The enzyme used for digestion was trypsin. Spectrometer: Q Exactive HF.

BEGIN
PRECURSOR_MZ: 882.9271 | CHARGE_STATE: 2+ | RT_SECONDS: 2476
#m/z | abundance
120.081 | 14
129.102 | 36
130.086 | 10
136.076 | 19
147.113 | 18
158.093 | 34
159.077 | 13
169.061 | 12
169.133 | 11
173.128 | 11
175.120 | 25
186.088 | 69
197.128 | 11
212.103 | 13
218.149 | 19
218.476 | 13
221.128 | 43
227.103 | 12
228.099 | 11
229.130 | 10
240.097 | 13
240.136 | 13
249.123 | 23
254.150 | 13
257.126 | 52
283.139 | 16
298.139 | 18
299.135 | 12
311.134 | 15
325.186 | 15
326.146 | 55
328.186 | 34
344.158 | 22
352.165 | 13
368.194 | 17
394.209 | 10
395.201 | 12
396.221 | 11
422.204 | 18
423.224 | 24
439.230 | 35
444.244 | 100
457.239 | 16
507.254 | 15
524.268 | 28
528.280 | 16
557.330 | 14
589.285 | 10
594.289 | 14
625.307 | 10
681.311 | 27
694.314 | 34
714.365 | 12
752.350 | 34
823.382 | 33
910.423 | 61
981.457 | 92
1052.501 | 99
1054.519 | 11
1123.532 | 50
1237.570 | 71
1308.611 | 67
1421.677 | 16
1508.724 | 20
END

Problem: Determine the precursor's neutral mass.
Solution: Subtract 1.00728 from the m/z and multiply the result by 2: 1763.840 Da.

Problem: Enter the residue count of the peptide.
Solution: Length: 20 residues.

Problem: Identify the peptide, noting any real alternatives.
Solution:
- NAASLANAAASAASSGSSTR (0.99)

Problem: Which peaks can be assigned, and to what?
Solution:
a2 158.093
internal AS 159.077
b2-NH3 169.061
y1 175.120
b2 186.088
a3 229.130
b3-NH3 240.097
b3 257.126
b4-H2O 326.146
b4 344.158
b5-H2O 439.230
b5 457.239
y5 507.254
b6 528.280
y6 594.289
y7 681.311
y8 752.350
y9 823.382
y10 910.423
y11 981.457
y12 1052.501
y13 1123.532
y14 1237.570
y15 1308.611
y16 1421.677
y17 1508.724

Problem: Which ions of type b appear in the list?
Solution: b2, b3, b4, b5 and b6.

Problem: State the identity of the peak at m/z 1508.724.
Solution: The peak at m/z 1508.724 comes from y17, that is, the last 17 residues (SLANAAASAASSGSSTR), charge 1+.

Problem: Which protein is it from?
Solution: Neutral protease 2 homolog AFUA_4G13750 (AFUA_4G13750, Q4WQR6, Aspergillus fumigatus), residues 192 to 211.

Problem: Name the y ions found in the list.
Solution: y1, y5, y6, y7, y8, y9, y10, y11, y12, y13, y14, y15, y16 and y17.